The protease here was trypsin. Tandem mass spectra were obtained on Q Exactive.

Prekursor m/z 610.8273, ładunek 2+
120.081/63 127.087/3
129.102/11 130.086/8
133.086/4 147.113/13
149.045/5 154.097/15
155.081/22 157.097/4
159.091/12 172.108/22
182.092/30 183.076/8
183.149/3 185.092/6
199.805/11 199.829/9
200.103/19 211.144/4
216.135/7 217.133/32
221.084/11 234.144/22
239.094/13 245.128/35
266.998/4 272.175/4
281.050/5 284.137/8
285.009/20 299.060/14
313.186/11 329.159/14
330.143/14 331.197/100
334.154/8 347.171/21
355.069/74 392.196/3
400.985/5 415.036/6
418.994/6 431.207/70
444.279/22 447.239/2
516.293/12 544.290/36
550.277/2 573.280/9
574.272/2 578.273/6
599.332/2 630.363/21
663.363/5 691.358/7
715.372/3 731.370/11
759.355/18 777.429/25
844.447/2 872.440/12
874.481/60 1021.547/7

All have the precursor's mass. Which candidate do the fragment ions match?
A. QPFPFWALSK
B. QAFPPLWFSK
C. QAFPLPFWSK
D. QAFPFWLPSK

D (QAFPFWLPSK). Series b and y, matched ions: 2 for A, 7 for B, 7 for C and 10 for D.

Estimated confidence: 0.99
Assignments: 120.081 (immonium F), 129.102 (y1-H2O), 130.086 (y1-NH3), 147.113 (y1), 157.097 (int PS-CO), 159.091 (immonium W), 172.108 (a2), 182.092 (b2-H2O), 183.076 (b2-NH3), 183.149 (int LP-CO), 185.092 (int PS), 200.103 (b2), 211.144 (int LP), 216.135 (y2-H2O), 217.133 (int FP-CO), 234.144 (y2), 245.128 (int FP), 313.186 (y3-H2O), 329.159 (b3-H2O), 330.143 (b3-NH3), 331.197 (y3), 334.154 (int FW), 347.171 (b3), 392.196 (int FPF), 431.207 (int PFW), 444.279 (y4), 447.239 (int FWL), 544.290 (int PFWL), 573.280 (b5-H2O), 578.273 (int FPFW), 630.363 (y5), 759.355 (b6-H2O), 777.429 (y6), 872.440 (b7-H2O), 874.481 (y7), 1021.547 (y8)